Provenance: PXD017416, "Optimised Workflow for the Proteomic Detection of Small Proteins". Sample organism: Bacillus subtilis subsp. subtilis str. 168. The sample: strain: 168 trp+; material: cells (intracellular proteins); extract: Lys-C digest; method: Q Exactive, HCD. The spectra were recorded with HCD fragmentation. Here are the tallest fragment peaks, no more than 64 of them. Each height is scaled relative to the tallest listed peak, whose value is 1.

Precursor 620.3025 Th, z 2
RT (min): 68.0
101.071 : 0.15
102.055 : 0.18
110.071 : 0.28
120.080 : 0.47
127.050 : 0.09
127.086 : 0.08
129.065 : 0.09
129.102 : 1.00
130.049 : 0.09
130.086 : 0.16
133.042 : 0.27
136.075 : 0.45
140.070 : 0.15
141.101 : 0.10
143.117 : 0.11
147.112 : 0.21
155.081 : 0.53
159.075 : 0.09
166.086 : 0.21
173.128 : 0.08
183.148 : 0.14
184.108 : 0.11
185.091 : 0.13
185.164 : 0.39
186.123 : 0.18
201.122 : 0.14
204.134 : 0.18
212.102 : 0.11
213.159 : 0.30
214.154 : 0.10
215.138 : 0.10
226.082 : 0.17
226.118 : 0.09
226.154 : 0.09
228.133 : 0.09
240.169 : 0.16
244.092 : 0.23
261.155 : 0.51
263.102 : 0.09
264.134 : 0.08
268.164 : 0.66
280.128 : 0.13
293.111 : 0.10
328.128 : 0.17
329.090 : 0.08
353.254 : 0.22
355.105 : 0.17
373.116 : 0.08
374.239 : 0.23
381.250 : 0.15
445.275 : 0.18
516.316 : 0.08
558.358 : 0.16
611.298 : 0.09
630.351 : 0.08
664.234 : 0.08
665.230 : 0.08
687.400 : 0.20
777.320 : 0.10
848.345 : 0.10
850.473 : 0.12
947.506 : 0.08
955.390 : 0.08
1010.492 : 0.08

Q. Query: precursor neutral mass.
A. The m/z less the proton mass (1.00728), all multiplied by 2, is 1238.590 Da.

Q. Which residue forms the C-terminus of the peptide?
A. Lysine [K].

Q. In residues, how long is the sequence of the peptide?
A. Residues: 11.

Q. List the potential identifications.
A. QTC(cam)YELAIGGK
Probability correct: 0.99

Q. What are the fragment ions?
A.
y_1-H2O	129.102
y_3	261.155
Y immonium	136.075
C(cam) immonium	133.042
y_4	374.239
y_1	147.112
y_7	687.400
y_2-H2O	186.123
y_2	204.134
y_5	445.275
E immonium	102.055
y_6	558.358
y_1-NH3	130.086
a_1	101.071
b_2-H2O	212.102
b_6-H2O	777.320
precursor-H2O++	611.298
internal IGG	228.133
b_3-NH3	373.116
b_5-H2O	664.234
y_9	1010.492

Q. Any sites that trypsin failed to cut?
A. Count: 0.

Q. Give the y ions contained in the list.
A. y1, y2, y3, y4, y5, y6, y7 and y9.